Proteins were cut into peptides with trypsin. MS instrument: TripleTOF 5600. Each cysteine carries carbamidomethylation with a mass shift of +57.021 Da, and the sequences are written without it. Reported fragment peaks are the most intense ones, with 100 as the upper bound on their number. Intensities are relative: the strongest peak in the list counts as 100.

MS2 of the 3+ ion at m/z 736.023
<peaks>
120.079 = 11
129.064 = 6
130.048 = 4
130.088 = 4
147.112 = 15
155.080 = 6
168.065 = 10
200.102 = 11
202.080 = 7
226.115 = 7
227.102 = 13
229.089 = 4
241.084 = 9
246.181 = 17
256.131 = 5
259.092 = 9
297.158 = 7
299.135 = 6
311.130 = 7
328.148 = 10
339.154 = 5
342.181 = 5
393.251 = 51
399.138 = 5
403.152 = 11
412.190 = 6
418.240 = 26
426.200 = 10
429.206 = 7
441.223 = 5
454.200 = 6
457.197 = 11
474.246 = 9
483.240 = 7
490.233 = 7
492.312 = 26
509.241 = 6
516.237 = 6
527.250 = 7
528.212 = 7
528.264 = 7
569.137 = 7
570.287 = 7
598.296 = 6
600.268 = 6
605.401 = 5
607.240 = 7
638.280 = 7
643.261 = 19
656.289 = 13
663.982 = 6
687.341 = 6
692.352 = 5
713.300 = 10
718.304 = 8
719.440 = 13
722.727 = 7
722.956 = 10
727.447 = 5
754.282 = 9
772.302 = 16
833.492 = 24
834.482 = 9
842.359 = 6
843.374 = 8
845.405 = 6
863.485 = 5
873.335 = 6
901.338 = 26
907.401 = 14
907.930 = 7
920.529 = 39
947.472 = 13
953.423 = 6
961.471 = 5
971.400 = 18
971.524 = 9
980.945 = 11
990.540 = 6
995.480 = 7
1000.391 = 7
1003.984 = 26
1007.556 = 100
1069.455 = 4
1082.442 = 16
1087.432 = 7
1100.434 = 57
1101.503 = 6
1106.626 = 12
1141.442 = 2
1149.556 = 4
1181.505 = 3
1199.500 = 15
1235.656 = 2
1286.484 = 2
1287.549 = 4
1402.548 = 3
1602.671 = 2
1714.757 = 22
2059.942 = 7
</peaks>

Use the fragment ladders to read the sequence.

For the precursor at m/z 736.023 in charge state 3+, the neutral mass is 2205.047 Da.

y ions, from the C-terminus, starting at water plus a proton (19.018):
y1 147.112: +128.094 = K
y2 246.181: +99.069 = V
y3 393.251: +147.070 = F
y4 492.312: +99.061 = V
y5 605.401: +113.089 = L/I
y6 719.440: +114.039 = N
y7 833.492: +114.052 = N
y8 920.529: +87.037 = S
y9 1007.556: +87.027 = S
y10 1106.626: +99.070 = V
y11 1235.656: +129.030 = E
Intact peptide (MH+) less the final y ion: 970.40 = an unassigned stretch

Starting from a proton (1.007), the b series reads from the N-terminus:
b? 129.064: +128.057 = a gap that fits Q, or A + G (order open)
b? 200.102: +71.038 = A
b? 297.158: +97.056 = P
b? 426.200: +129.042 = E
b? 527.250: +101.050 = T
b? 656.289: +129.039 = E
b? 713.300: +57.011 = G
b? 842.359: +129.059 = E
b? 971.400: +129.041 = E
b? 1100.434: +129.034 = E
b? 1199.500: +99.066 = V
b? 2059.942: +860.442 = an unassigned stretch
Going from the last b ion to the whole peptide (MH+ minus water): 128.10 = K

Result: [128.057]APETEGEEEVSSNNLVFVK, incomplete where a mass is shown. L = Leu or Ile.

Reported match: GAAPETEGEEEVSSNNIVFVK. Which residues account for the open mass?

Gap 128.057 -> GA (128.059)
The peptide's calculated mass is 2205.044 Da.

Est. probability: 99%
Fragment assignments: y1 = 147.112 | y2 = 246.181 | y3 = 393.251 | y4 = 492.312 | y5 = 605.401 | y6 = 719.440 | y7 = 833.492 | y8 = 920.529 | y9 = 1007.556 | y10 = 1106.626 | y11 = 1235.656 | y18 2+ = 1003.984 | b2 = 129.064 | b3 = 200.102 | b4 = 297.158 | b5 = 426.200 | b6 = 527.250 | b7 = 656.289 | b8 = 713.300 | b9 = 842.359 | b10 = 971.400 | b11 = 1100.434 | b12 = 1199.500 | b17 = 1714.757 | b20 = 2059.942 | y1-NH3 = 130.088 | y9-NH3 = 990.540 | y18-NH3 2+ = 995.480 | b6-H2O = 509.241 | b7-H2O = 638.280 | b11-H2O = 1082.442 | b12-H2O = 1181.505 | internal-SN = 202.080 | internal-PE = 227.102 | internal-EE-H2O = 241.084 | internal-EE = 259.092 | internal-PET = 328.148 | internal-SNNI = 429.206 | internal-PETEGE = 643.261 | immonium F = 120.079